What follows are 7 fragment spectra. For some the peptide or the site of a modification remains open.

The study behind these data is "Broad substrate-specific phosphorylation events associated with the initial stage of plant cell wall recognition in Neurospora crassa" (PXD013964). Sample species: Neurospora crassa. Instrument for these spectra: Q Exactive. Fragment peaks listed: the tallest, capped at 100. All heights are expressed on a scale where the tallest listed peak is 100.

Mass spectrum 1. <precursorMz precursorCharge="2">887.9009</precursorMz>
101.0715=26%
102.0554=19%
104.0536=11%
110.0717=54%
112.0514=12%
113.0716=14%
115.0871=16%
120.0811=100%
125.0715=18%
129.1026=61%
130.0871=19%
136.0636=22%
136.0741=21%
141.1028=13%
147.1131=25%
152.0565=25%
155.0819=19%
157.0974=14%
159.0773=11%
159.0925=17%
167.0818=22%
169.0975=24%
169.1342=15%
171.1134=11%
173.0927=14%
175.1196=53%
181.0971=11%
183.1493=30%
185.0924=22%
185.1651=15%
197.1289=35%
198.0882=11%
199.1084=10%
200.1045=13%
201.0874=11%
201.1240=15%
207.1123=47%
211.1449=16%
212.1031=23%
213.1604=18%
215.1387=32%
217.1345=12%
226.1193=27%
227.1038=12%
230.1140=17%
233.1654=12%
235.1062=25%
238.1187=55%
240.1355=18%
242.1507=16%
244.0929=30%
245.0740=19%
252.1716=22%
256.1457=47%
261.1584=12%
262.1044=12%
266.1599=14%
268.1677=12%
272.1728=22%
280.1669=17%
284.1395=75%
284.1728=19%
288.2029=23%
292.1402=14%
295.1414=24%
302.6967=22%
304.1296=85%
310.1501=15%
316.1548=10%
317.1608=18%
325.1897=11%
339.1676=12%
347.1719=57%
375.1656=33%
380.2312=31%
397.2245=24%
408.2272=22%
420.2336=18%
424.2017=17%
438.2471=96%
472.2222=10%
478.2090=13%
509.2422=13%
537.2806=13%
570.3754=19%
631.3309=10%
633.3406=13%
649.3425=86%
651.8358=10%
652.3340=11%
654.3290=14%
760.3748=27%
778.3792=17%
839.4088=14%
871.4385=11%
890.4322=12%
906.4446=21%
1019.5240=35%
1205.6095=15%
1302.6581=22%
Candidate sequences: {"SFS(+79.97)APWLQEPNPGHK": "90%", "S(+79.97)FSAPWLQEPNPGHK": "10%"}
PTMs: phosphorylation on S3
Formula: C78H112N21O25P
Theoretical neutral mass: 1773.7876 Da
Error: -0.2 ppm
Backbone bonds with an ion: 10 of 14
Order not fixed by the main ion series: S1-F2, S3-A4, P10-N11, P12-G13
Fragment ions (top candidate):
147.11 → y1
284.17 → y2
438.25 → y4
649.34 → y6
778.38 → y7
906.44 → y8
1019.52 → y9
1205.61 → y10
1302.66 → y11
651.84 → y11²⁺
235.11 → b2
129.10 → y1-H2O
130.09 → y1-NH3
266.16 → y2-H2O
420.23 → y4-H2O
760.37 → y7-H2O
304.13 → b3-H3PO4
375.17 → b4-H3PO4
472.22 → b5-H3PO4
207.11 → a2
292.14 → int PGH
397.22 → int PWL
654.33 → int PWLQE
101.07 → imm(Q)
102.06 → imm(E)
110.07 → imm(H)
120.08 → imm(F)
159.09 → imm(W)
652.33 → y11²⁺ M+1

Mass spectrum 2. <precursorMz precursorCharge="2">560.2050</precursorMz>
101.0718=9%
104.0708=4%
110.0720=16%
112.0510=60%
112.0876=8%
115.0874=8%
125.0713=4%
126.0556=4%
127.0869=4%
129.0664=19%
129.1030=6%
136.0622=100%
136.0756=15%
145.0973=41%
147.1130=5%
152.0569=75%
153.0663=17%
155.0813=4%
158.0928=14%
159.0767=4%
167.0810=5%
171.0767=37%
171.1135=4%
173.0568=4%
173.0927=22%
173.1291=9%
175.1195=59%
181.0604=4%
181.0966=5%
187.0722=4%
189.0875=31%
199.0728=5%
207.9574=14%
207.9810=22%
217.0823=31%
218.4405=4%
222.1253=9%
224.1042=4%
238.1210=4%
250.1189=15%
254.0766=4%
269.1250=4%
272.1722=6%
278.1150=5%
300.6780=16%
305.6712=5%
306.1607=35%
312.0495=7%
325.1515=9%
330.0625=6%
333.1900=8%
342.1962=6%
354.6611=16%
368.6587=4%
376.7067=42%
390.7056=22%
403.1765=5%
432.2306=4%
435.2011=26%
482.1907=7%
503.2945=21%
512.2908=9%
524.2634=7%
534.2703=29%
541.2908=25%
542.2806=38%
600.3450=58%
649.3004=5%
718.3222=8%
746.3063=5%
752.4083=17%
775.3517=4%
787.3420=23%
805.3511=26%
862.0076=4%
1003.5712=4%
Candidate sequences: {"TDSS(+79.97)DVEMR": "60%", "TDS(+79.97)SDVEMR": "35%"}
Fragment ions (top candidate):
175.12 → y1
306.16 → y2
435.20 → y3
534.27 → y4
649.30 → y5
325.15 → y5²⁺
217.08 → b2
158.09 → y1-NH3
718.32 → y6-H3PO4
805.35 → y7-H3PO4
403.18 → y7-H3PO4²⁺
199.07 → b2-H2O
189.09 → a2
112.09 → imm(R-NH3)

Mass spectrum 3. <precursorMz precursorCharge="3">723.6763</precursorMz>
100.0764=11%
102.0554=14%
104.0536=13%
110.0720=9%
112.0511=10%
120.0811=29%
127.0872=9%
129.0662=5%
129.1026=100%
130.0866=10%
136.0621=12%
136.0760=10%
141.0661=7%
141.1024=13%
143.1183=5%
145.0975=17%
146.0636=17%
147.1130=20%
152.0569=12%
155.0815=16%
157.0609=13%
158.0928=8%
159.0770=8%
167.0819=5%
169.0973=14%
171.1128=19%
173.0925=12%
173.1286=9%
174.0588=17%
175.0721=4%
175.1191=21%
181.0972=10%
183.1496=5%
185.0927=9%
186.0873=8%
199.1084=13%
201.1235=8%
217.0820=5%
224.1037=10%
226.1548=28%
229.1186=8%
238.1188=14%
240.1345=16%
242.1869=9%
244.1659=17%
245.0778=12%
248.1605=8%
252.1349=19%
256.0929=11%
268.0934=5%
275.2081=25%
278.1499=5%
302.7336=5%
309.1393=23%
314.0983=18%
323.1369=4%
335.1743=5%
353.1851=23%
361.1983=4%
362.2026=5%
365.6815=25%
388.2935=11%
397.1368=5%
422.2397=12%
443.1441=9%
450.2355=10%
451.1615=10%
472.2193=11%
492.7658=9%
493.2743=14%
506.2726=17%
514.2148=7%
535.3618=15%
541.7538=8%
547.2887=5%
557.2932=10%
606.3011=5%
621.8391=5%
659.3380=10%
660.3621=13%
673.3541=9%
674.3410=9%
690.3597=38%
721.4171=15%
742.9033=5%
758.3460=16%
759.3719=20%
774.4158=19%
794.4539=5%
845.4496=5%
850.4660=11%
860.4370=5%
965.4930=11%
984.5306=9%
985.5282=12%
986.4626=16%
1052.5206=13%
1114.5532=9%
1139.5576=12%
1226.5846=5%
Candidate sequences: {"TPAT(+79.97)PPINASSSDEADFIKK": "70%", "T(+79.97)PATPPINASSSDEADFIKK": "30%"}
Fragment ions (top candidate):
147.11 → y1
275.21 → y2
388.29 → y3
535.36 → y4
721.42 → y6
850.47 → y7
965.49 → y8
1052.52 → y9
1139.56 → y10
1226.58 → y11
199.11 → b2
451.16 → b4
758.35 → b7
129.10 → y1-H2O
130.09 → y1-NH3
181.10 → b2-H2O
252.13 → b3-H2O
353.19 → b4-H3PO4
450.24 → b5-H3PO4
547.29 → b6-H3PO4
660.36 → b7-H3PO4
774.42 → b8-H3PO4
845.45 → b9-H3PO4
171.11 → a2
422.24 → int PPIN
493.27 → int PPINA
102.06 → imm(E)
120.08 → imm(F)

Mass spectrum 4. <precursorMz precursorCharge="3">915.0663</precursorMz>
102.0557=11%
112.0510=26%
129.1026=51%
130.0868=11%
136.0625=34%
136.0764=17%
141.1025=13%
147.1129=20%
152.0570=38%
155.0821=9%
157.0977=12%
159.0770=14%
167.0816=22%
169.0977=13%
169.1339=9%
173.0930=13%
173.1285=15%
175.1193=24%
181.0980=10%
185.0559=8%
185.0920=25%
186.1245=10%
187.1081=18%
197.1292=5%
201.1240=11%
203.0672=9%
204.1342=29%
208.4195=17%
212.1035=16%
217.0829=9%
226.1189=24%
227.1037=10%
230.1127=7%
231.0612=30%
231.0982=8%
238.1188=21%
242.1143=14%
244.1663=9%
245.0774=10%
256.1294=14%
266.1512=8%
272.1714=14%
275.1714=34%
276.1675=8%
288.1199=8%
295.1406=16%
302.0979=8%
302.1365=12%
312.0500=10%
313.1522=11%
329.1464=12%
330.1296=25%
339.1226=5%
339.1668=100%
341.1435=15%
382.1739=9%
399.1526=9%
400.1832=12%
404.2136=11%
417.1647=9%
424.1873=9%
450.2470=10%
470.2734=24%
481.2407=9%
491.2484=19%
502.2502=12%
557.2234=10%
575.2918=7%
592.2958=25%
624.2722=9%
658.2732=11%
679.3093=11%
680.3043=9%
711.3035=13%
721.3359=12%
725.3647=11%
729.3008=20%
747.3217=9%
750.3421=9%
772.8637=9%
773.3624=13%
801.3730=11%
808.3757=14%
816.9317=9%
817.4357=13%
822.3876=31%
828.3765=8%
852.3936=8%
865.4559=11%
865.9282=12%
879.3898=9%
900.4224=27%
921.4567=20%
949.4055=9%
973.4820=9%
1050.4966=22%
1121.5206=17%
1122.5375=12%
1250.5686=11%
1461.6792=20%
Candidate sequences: {"DDVSSATAVPSAT(+79.97)PNEAEVTETSEAGK": "95%", "DDVSSATAVPS(+79.97)ATPNEAEVTETSEAGK": "5%"}
PTMs: phosphorylation on T13
Formula: C108H176N29O52P
Theoretical neutral mass: 2742.1757 Da
Error: +0.5 ppm
Backbone bonds with an ion: 18 of 26
Order not fixed by the main ion series: S5-A8, P10-T13, P14-N15
Fragment ions (top candidate):
147.11 → y1
204.13 → y2
275.17 → y3
404.21 → y4
491.25 → y5
592.30 → y6
721.34 → y7
822.39 → y8
921.46 → y9
1050.50 → y10
1121.52 → y11
1250.57 → y12
1461.68 → y14
949.41 → y18²⁺
231.06 → b2
330.13 → b3
417.16 → b4
747.32 → b8
129.10 → y1-H2O
130.09 → y1-NH3
186.12 → y2-H2O
187.11 → y2-NH3
772.86 → y15-H3PO4²⁺
808.38 → y16-H3PO4²⁺
900.42 → y18-H3PO4²⁺
399.15 → b4-H2O
557.22 → b6-H2O
658.27 → b7-H2O
729.30 → b8-H2O
828.38 → b9-H2O
203.07 → a2
302.14 → a3
238.12 → int PSA-H2O
256.13 → int PSA
288.12 → int SEA
341.14 → int PNE
102.06 → imm(E)
773.36 → y15-H3PO4²⁺ M+1
1122.54 → y11 M+1

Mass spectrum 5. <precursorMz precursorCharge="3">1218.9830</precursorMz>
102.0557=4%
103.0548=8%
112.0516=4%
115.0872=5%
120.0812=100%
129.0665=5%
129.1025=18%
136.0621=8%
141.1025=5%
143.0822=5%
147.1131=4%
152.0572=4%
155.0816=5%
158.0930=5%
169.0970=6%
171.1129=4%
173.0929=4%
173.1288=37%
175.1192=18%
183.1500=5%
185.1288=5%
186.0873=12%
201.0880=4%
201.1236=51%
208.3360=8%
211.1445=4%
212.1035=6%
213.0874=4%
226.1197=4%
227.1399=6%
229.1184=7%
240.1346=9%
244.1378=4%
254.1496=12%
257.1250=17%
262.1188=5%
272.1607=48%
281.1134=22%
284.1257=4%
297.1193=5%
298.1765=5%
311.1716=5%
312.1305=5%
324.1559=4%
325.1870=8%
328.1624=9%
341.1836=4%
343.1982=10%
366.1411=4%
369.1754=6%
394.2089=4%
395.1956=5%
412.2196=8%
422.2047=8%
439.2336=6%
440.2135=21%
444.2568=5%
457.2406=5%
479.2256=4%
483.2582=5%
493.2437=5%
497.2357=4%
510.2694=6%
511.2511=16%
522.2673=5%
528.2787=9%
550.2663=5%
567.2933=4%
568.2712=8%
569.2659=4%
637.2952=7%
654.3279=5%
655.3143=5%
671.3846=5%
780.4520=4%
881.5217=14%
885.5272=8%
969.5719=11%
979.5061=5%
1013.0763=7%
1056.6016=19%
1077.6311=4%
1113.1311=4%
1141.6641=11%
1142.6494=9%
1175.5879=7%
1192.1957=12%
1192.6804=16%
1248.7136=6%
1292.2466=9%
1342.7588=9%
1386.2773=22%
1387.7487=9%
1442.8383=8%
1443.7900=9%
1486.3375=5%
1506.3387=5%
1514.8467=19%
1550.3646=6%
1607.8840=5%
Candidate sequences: no confident match

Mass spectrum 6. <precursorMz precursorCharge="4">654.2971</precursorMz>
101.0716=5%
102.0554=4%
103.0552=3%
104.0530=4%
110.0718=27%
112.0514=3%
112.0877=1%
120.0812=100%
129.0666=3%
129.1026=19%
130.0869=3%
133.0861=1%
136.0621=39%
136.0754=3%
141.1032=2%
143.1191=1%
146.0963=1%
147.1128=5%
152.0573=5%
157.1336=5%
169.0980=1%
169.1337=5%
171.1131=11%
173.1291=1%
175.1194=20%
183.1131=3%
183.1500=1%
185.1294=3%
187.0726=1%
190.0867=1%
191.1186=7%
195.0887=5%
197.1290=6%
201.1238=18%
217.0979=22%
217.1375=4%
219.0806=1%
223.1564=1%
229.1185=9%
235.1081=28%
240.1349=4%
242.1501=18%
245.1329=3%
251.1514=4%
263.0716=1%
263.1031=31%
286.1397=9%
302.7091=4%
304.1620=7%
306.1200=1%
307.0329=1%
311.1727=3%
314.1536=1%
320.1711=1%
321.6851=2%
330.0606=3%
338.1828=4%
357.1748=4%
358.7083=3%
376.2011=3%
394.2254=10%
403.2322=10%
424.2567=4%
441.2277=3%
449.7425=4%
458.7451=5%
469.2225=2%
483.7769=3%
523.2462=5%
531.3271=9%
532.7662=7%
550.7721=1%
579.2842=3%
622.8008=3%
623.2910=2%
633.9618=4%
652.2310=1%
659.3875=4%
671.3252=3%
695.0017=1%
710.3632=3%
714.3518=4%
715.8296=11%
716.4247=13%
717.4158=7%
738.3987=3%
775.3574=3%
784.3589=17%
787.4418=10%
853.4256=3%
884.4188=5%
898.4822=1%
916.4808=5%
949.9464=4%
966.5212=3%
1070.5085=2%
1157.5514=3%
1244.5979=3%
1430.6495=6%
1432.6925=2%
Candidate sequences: unknown

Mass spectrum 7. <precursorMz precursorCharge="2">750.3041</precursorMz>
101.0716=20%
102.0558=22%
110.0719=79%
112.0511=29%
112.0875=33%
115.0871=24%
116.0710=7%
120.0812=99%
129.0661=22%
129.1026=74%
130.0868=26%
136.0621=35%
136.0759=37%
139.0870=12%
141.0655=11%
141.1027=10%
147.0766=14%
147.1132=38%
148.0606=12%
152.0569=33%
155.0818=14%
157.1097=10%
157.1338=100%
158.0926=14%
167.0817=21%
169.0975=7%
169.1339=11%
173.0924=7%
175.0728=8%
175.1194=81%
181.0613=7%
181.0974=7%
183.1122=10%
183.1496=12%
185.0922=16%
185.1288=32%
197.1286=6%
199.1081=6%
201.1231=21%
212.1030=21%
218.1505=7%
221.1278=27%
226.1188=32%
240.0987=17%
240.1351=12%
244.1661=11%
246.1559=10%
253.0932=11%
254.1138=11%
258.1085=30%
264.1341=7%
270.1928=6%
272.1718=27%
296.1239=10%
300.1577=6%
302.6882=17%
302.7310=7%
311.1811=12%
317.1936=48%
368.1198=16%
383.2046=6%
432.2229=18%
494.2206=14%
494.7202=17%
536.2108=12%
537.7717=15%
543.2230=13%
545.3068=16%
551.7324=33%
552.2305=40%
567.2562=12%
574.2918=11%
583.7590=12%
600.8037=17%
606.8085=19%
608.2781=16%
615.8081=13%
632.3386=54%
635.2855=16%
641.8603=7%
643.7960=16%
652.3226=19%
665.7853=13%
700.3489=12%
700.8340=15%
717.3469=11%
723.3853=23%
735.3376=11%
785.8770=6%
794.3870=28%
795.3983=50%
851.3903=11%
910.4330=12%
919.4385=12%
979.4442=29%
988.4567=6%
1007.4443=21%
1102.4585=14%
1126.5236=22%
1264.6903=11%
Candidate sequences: {"SSTFS(+79.97)DYSLDAAR": "95%"}
PTMs: phosphorylation on S5
Formula: C60H91N16O27P
Theoretical neutral mass: 1498.5977 Da
Error: -2.7 ppm
Backbone bonds with an ion: 9 of 12
Order not fixed by the main ion series: T3-S5
Fragment ions:
175.12 → y1
246.16 → y2
317.19 → y3
432.22 → y4
545.31 → y5
632.34 → y6
795.40 → y7
910.43 → y8
175.07 → b2
157.11 → y1-H2O
158.09 → y1-NH3
979.44 → y9-H3PO4
1126.52 → y10-H3PO4
258.11 → b3-H2O
147.08 → a2
300.16 → int LDA
112.09 → imm(R-NH3)
120.08 → imm(F)
136.08 → imm(Y)